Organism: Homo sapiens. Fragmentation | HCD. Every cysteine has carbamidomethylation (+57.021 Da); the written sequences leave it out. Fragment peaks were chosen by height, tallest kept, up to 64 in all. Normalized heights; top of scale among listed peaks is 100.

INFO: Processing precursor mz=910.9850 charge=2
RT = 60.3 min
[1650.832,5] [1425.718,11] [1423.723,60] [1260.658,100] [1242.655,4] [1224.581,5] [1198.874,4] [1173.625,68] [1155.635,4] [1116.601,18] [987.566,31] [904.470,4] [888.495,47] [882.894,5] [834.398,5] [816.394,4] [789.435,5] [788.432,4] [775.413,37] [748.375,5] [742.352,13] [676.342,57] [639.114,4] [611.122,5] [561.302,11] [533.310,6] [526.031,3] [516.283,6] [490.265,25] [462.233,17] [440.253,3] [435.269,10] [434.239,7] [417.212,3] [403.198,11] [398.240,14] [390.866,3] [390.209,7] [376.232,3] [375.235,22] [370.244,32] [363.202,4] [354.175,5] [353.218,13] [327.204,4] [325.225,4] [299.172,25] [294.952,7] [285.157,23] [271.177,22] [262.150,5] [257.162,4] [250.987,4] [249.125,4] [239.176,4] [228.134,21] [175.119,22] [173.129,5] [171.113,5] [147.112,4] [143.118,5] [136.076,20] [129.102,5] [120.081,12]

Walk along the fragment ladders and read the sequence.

Precursor: m/z 910.9850; charge: 2+; neutral mass: 1819.955 Da.

The y ions, taken from the C-terminus, build up from water plus a proton (19.018):
y1 175.119: +156.101 = R
y2 262.150: +87.031 = S
y3 375.235: +113.085 = L/I
y4 490.265: +115.030 = D
y5 676.342: +186.077 = W
y6 775.413: +99.071 = V
y7 888.495: +113.082 = L/I
y8 987.566: +99.071 = V
y9 1116.601: +129.035 = E
y10 1173.625: +57.024 = G
y11 1260.658: +87.033 = S
y12 1423.723: +163.065 = Y
y ion 1650.832: +227.109 = a gap that fits L/I + N, or Q + V (order open)
What remains between the final y ion and the whole peptide (MH+)? 170.13 = residues left unassigned

b-ion ladder, read starting at the N-terminus, from a single proton (1.007):
b2 171.113: +170.106 = a gap that fits A + V, or G + L/I (order open)
b3 228.134: +57.021 = G
b4 285.157: +57.023 = G
b5 398.240: +113.083 = L/I
b6 561.302: +163.062 = Y
b ion 834.398: +273.096 = a gap that fits C(+57.02) + L/I, or S + W (order open)

Combined: [gap 170.106]GGLYSGEVLVWDLSR. These steps give only the mass of each gap. Mass does not tell L from I, so L stands for either.

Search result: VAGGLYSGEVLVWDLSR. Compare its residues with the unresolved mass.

VA accounts for the 170.106 gap (calc. 170.106).
The whole peptide comes to 1819.947 Da, against 1819.955 measured.

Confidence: 99%
Peak labels: 136.076 imm Y | 143.118 a2 | 171.113 b2 | 175.119 y1 | 228.134 b3 | 257.162 a4 | 262.150 y2 | 285.157 b4 | 299.172 int. AGGL | 370.244 a5 | 375.235 y3 | 398.240 b5 | 490.265 y4 | 533.310 a6 | 561.302 b6 | 676.342 y5 | 775.413 y6 | 816.394 b9-H2O | 834.398 b9 | 888.495 y7 | 987.566 y8 | 1116.601 y9 | 1173.625 y10 | 1242.655 y11-H2O | 1260.658 y11 | 1423.723 y12 | 1650.832 y15